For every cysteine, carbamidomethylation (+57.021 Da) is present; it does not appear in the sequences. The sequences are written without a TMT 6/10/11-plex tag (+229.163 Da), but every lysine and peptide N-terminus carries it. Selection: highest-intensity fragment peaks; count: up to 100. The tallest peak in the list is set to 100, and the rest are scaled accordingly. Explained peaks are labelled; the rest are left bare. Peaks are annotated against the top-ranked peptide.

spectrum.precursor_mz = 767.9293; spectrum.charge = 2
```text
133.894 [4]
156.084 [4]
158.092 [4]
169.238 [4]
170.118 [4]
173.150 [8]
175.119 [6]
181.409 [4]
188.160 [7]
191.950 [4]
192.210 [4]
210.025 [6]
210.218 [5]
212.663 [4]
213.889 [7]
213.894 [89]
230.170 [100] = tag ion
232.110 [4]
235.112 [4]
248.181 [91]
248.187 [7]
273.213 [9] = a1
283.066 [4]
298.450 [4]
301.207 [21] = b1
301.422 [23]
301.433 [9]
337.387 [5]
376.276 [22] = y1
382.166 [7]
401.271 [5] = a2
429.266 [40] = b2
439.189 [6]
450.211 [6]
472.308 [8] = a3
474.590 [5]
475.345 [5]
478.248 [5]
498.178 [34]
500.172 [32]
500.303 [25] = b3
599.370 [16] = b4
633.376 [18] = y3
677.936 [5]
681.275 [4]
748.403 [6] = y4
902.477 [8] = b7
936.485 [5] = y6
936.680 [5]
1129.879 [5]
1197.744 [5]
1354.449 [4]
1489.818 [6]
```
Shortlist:
- AQAVTSDQEK - 0.99
Mods: only the fixed ones
Molecular formula: C59[13C]8H113N15[15N]2O23
Theoretical neutral mass: 1533.8404 Da
Error: +2.4 ppm
Share of listed intensity explained: 39%
Bonds covered: 7 of 9
Protein match: Protein RIC-3 (Ric3, Q8BPM6)
Species: Mus musculus
Neutral mass: 1533.844 Da

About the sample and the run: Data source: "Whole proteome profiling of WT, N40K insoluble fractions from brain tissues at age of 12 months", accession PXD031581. The sample derives from Mus musculus. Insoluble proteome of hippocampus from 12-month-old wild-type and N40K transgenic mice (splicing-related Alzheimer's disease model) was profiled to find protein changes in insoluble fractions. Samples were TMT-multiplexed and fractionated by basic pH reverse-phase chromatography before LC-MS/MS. Hippocampus extracted with RIPA; insoluble pellet in 8 M urea/2% SDS, in-gel digestion, TMT labeling, basic pH RP-HPLC into 80 fractions, 2.5 h C18 nanoLC gradient, Q Exactive HF data-dependent MS/MS. Sample details: run type: fraction series; material: hippocampus; time: 12 months of age; extract: RIPA-insoluble fraction (8 M urea, 2% SDS); tmt mix: wild type and N40K transgenic; fraction: 30. The digest was prepared with trypsin. Instrument = Q Exactive HF; fragmentation = HCD.